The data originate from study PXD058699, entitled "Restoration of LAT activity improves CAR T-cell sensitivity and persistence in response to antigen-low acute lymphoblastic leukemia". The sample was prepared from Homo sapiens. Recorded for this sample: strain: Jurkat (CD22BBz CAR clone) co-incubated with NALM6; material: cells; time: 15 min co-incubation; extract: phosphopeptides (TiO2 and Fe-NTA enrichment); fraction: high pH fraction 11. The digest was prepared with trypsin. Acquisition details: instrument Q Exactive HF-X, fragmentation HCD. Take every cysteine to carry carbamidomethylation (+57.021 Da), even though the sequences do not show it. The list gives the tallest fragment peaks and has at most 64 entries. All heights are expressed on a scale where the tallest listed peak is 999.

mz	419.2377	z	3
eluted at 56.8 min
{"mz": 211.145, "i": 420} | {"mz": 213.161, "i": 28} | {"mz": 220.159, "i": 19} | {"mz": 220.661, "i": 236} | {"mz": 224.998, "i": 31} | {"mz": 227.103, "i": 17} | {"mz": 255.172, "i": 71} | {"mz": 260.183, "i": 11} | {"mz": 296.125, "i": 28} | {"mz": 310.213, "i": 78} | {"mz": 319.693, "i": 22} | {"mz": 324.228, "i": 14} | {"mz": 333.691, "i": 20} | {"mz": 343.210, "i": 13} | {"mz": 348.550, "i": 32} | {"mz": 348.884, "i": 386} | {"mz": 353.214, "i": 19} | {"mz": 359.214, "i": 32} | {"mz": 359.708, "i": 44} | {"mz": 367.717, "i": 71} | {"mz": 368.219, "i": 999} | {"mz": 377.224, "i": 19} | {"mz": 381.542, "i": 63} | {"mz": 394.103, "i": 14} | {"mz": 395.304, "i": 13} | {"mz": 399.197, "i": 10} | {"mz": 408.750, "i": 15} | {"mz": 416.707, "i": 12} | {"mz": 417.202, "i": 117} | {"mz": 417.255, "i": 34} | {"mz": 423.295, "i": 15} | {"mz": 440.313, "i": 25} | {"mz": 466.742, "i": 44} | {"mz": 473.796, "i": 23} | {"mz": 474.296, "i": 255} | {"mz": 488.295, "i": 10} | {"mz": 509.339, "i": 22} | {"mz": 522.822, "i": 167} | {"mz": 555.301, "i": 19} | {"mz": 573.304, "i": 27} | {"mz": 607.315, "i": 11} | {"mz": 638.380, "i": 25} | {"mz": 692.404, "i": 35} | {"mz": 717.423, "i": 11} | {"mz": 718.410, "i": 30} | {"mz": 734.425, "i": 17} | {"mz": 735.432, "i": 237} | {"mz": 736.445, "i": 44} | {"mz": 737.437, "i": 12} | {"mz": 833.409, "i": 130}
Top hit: LPLVPES[+79.9663]PR[+6.0201]R[+6.0201]
ID confidence: 99%
Molecular formula: C40[13C]12H91N16O17P
Theoretical neutral mass: 1254.6888 Da
Precursor error: +1.9 ppm
Share of listed intensity explained: 73%
Cleavages seen: 6 of 9
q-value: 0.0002
From protein: Zinc finger C3HC-type protein 1 (ZC3HC1, Q86WB0)
Location: 315-324
Organism: Homo sapiens
Measured neutral mass: 1254.691 Da
Assigned peaks:
ion	m/z
b2	211.145
int. LV	213.161
y3^2	220.661
int. PE	227.103
y4-H3PO4^2	255.172
int. PR[+6.0201]	260.183
int. PLV	310.213
y5-H3PO4^2	319.693
b3	324.228
y6-H3PO4^2	368.219
y9^3	381.542
int. PES[+79.9663]	394.103
a4	395.304
b4	423.295
y3	440.313
y7^2	466.742
y8-H3PO4^2	474.296
y4-H3PO4	509.339
y9-H3PO4^2	522.822
y4	607.315
y5-H3PO4	638.380
b7-H3PO4	718.410
y6-H3PO4	735.432
y6	833.409